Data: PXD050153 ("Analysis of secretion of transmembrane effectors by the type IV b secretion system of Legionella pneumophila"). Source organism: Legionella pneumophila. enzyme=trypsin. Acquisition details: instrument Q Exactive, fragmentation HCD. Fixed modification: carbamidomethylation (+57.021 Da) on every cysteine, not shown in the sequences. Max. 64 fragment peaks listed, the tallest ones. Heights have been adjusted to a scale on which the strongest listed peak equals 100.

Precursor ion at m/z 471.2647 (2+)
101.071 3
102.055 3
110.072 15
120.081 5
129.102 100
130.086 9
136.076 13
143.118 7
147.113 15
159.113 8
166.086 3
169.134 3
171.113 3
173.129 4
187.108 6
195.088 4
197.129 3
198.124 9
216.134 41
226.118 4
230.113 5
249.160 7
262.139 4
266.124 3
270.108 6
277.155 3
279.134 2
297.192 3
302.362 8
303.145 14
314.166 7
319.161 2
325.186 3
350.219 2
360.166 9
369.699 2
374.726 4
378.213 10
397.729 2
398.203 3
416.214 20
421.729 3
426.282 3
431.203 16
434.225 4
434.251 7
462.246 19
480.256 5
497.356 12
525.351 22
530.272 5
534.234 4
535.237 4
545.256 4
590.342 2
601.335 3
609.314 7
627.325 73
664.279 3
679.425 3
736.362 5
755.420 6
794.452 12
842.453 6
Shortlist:
#1 VSKPVAGHF: almost certain, 99%
PTMs: none; Monoisotopic mass: 940.5131 Da; Mass error: +1.9 ppm; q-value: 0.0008; Taxon: Legionella pneumophila; Observed mass: 940.515 Da; Termini: one end was not made by the enzyme
Assigned peaks: 110.07 = immonium H, 120.08 = immonium F, 159.11 = a2, 166.09 = y1, 187.11 = b2, 266.12 = internal-AGH, 297.19 = b3-18, 303.15 = y2, 314.17 = y6^2, 325.19 = internal-PVAG, 360.17 = y3, 369.70 = y7-17^2, 378.21 = y7^2, 421.73 = y8^2, 431.20 = y4, 462.25 = internal-PVAGH, 530.27 = y5, 627.33 = y6, 755.42 = y7, 842.45 = y8